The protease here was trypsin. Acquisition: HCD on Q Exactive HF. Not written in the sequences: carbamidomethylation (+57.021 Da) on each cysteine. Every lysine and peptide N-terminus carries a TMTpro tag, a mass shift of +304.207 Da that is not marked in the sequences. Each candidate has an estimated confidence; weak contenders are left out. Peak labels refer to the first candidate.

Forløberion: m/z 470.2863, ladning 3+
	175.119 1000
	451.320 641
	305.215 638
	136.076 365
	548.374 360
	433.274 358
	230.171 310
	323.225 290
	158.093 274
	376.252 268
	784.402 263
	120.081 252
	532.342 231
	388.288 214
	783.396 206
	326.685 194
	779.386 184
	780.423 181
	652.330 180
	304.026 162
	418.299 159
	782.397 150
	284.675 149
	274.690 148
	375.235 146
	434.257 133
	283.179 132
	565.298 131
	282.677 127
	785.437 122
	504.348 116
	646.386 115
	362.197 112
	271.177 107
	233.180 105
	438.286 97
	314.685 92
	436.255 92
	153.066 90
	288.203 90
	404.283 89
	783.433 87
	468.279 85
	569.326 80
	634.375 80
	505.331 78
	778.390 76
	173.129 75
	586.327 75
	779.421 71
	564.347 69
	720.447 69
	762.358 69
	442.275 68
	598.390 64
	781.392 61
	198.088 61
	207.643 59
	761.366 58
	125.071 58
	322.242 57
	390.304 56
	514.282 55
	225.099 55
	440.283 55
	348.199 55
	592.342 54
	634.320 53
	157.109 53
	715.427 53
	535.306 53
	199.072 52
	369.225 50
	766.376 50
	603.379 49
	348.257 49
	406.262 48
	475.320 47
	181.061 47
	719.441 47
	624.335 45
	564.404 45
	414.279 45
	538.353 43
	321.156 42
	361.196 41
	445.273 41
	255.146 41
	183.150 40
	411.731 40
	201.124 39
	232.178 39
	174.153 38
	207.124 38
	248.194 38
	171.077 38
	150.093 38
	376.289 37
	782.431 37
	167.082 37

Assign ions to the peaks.
274.69 [y2++], 305.22 [cleaved tag], 348.26 [a1], 376.25 [b1], 433.27 [b2], 451.32 [y1], 504.35 [a3], 532.34 [b3], 548.37 [y2], 646.39 [b4]

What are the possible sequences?
AGVNTNPK, probability 0.98

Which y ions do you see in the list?
y1 and y2.

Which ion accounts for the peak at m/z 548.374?
The peak at m/z 548.374 is assigned to y2, which represents the last 2 residues (PK), charge 1+.

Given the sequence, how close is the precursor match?
Against the calculated m/z of 470.2850, the error is +2.8 ppm.

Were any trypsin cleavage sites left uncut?
None present.